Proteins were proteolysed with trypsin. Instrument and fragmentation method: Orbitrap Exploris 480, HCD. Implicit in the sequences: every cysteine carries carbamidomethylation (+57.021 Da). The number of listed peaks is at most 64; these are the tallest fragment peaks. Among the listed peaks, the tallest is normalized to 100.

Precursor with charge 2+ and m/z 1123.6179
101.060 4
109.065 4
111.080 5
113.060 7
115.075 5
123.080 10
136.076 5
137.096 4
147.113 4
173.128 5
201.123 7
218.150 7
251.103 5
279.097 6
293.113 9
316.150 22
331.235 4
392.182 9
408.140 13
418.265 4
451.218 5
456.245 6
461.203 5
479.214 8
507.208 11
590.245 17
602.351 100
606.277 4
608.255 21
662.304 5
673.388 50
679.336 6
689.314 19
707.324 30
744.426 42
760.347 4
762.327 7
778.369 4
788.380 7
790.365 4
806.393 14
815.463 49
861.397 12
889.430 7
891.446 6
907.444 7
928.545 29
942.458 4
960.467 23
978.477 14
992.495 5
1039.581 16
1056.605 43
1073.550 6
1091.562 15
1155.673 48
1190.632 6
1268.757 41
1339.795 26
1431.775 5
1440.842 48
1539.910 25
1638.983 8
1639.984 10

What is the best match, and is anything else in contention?
SLDYEVVTALVQLAAAPSSLAK [secure, 99%]

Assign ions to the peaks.
602.351 y6, 673.388 y7, 815.463 y9, 1155.673 y12, 1440.842 y15, 1056.605 y11, 744.426 y8, 1268.757 y13, 707.324 b6, 928.545 y10, 1339.795 y14, 1539.910 y16, 960.467 b9-H2O, 316.150 b3, 608.255 b5, 689.314 b6-H2O, 590.245 b5-H2O, 1039.581 y11-NH3, 1091.562 b10, 806.393 b7, 978.477 b9, 408.140 int DYE, 507.208 int DYEV, 1639.984 y17 iso1, 293.113 int YE, 392.182 int LDY, 1638.983 y17, 479.214 b4, 907.444 b8, 788.380 b7-H2O, 889.430 b8-H2O, 201.123 b2, 218.150 y2, 1073.550 b10-H2O, 1190.632 b11, 456.245 int PSSLA, 279.097 int DY, 1431.775 b13, 461.203 b4-H2O, 136.076 Imm-Y, 173.128 a2, 451.218 a4, 251.103 int DY-CO, 147.113 y1, 418.265 y4, 331.235 y3